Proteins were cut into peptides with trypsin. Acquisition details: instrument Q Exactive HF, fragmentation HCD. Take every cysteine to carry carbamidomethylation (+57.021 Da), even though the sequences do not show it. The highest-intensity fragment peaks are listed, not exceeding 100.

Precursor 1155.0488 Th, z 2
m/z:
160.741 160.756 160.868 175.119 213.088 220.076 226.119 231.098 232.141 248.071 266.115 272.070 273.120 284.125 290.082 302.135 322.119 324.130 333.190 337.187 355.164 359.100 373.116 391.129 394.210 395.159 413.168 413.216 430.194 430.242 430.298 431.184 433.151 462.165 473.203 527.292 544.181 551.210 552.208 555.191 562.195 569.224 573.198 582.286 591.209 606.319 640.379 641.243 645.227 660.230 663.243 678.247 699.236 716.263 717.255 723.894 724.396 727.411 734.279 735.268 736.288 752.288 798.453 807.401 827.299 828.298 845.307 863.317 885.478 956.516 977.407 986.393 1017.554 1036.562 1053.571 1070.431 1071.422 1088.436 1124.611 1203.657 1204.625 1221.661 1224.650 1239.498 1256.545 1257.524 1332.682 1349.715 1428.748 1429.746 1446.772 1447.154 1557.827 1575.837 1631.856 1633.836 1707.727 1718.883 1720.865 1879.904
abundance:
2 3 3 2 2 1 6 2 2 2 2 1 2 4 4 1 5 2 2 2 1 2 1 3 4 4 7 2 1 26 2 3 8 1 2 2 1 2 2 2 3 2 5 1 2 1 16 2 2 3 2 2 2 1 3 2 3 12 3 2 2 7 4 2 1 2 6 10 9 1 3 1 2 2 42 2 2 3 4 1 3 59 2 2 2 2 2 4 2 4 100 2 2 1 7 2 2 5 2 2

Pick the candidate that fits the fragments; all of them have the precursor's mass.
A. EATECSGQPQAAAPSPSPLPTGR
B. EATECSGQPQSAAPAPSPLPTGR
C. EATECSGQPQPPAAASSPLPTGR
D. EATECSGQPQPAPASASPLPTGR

Choose D, EATECSGQPQPAPASASPLPTGR.

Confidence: 98%
Annotated peaks: 175.119 y1+, 232.141 y2+, 333.190 y3+, 430.242 y4+, 640.379 y6+, 727.411 y7+, 798.453 y8+, 885.478 y9+, 956.516 y10+, 1053.571 y11+, 527.292 y11++, 1124.611 y12+, 1221.661 y13+, 1349.715 y14+, 1446.772 y15+, 723.894 y15++, 1631.856 y17+, 1718.883 y18+, 302.135 b3+, 431.184 b4+, 591.209 b5+, 678.247 b6+, 735.268 b7+, 863.317 b8+, 1088.436 b10+, 413.216 y4-NH3+, 1203.657 y13-H2O+, 1204.625 y13-NH3+, 1332.682 y14-NH3+, 1428.748 y15-H2O+, 1429.746 y15-NH3+, 1557.827 y16-NH3+, 284.125 b3-H2O+, 413.168 b4-H2O+, 573.198 b5-H2O+, 660.230 b6-H2O+, 717.255 b7-H2O+, 845.307 b8-H2O+, 1070.431 b10-H2O+, 1071.422 b10-NH3+, 1239.498 b12-NH3+, 213.088 TE-H2O internal, 220.076 CS-CO internal, 226.119 QP internal, 231.098 TE internal, 248.071 CS internal, 272.070 EC-H2O internal, 273.120 SGQ internal, 290.082 EC internal, 337.187 PAPA internal, 373.116 TEC-H2O internal, 391.129 TEC internal, 394.210 PQPA internal, 433.151 CSGQ internal, 462.165 ATEC internal, 724.396 y15++ isotope